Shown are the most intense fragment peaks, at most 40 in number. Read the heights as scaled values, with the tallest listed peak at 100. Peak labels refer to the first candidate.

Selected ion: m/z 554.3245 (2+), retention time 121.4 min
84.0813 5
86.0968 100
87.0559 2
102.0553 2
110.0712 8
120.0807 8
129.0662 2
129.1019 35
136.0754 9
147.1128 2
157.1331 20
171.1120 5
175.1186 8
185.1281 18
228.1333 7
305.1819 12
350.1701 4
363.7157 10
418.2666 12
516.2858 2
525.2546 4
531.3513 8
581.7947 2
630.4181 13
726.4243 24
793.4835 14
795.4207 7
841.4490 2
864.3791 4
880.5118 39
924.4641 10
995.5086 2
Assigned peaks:
86.0968 Imm-L/I
880.5118 y8
129.1019 y1-H2O
793.4835 y7
630.4181 y6
418.2666 y4
305.1819 y3
136.0754 Imm-Y
531.3513 y5
228.1333 b3
84.0813 Imm-K-NH3
171.1120 int. IG
350.1701 int. VSY
129.0662 b2
147.1128 y1
Plausible peptides:
  AGVSYVIIGTK - very high
Mods: none; Formula: C51H86N12O15; Intensity explained: 67%; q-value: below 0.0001; Protein: 1-(5-phosphoribosyl)-5-[(5-phosphoribosylamino)methylideneamino] imidazole-4-carboxamide isomerase (hisA, Q88R42); Position in protein: 96-106; Neutral mass: 1106.634 Da

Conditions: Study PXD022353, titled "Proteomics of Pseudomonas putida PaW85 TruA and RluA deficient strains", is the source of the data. This one is from Pseudomonas putida KT2440. The proteins underwent trypsin digestion. Instrument: LTQ Orbitrap XL.